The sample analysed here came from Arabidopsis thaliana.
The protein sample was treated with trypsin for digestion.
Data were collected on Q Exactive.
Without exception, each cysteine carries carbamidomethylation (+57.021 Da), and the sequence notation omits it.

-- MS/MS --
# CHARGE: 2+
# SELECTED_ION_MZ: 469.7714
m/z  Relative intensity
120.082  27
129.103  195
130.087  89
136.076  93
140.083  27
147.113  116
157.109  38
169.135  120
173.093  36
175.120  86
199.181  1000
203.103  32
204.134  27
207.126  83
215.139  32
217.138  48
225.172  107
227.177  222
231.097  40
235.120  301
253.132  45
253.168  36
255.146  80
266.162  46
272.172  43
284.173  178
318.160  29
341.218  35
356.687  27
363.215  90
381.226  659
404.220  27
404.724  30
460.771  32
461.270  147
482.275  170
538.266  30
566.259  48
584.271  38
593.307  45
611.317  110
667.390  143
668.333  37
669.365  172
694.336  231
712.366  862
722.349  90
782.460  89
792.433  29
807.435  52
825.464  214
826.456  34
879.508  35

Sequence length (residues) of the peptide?
Length: 8 residues.

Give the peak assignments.
- 147.113: y1
- 284.173: y2
- 381.226: y3
- 482.275: y4
- 611.317: y5
- 712.366: y6
- 356.687: y6++
- 227.177: b2
- 792.433: b7
- 129.103: y1-H2O
- 130.087: y1-NH3
- 266.162: y2-H2O
- 363.215: y3-H2O
- 593.307: y5-H2O
- 807.435: y7-H2O
- 404.220: y7-H2O++
- 199.181: a2
- 460.771: p-H2O++
- 203.103: internal TE-CO
- 207.126: internal PH-CO
- 215.139: internal LT
- 231.097: internal TE
- 235.120: internal PH

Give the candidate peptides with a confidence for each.
LLTETPHK
Conf.: 0.99
Alternatives: none

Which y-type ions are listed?
y1, y2, y3, y4, y5 and y6.

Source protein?
UDP-D-apiose/UDP-D-xylose synthase 1 (AXS1, Q9ZUY6), residues 37 to 44 (not unique: other genes encoding it, 1).

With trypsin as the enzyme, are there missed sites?
The peptide contains none.

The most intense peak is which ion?
The peak at m/z 199.181 belongs to a2, i.e. the first 2 residues (LL), charge 1+, minus CO.